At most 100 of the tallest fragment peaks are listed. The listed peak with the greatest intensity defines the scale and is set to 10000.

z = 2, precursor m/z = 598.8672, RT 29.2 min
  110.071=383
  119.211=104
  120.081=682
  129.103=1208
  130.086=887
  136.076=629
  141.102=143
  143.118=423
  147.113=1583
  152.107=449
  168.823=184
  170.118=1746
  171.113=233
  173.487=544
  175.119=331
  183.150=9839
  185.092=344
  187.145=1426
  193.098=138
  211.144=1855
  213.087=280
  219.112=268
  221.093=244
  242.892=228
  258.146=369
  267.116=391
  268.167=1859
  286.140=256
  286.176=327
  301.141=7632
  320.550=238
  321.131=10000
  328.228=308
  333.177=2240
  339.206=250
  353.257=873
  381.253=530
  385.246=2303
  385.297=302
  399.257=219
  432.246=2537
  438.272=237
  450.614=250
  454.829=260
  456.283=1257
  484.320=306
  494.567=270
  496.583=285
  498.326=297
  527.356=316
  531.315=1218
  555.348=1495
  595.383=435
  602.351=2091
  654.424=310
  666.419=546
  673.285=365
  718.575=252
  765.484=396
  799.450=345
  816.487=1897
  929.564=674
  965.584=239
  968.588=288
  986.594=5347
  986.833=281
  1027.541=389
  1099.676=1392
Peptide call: PIGLK[hydroxyisobutyryl]AVVGEK
Match confidence: medium
Competing matches: PLGLK[hydroxyisobutyryl]AVVGEK, very low
Leucine and isoleucine cannot be told apart here.
Precursor neutral mass: 1195.720 Da
Explained peaks, assuming the first:
  129.103 y1-H2O
  130.086 y1-NH3
  143.118 internal IG-CO
  147.113 y1
  171.113 internal IG
  183.150 a2
  211.144 b2
  258.146 y2-H2O
  268.167 b3
  286.140 internal VGE
  286.176 internal K[hydroxyisobutyryl]A
  333.177 y3
  353.257 a4
  381.253 b4
  385.246 internal GLK[hydroxyisobutyryl]
  399.257 internal LK[hydroxyisobutyryl]A
  432.246 y4
  456.283 y8-H2O^2+
  498.326 internal IGLK[hydroxyisobutyryl]
  531.315 y5
  595.383 b5
  602.351 y6
  666.419 b6
  765.484 b7
  799.450 y7-NH3
  816.487 y7
  929.564 y8
  968.588 y9-H2O
  986.594 y9
  1099.676 y10

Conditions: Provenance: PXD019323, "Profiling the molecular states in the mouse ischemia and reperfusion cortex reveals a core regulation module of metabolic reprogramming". Species of origin: Mus musculus. The proteins had been digested by trypsin. The peptide ions were fragmented by HCD; the mass spectrometer was Q Exactive Plus.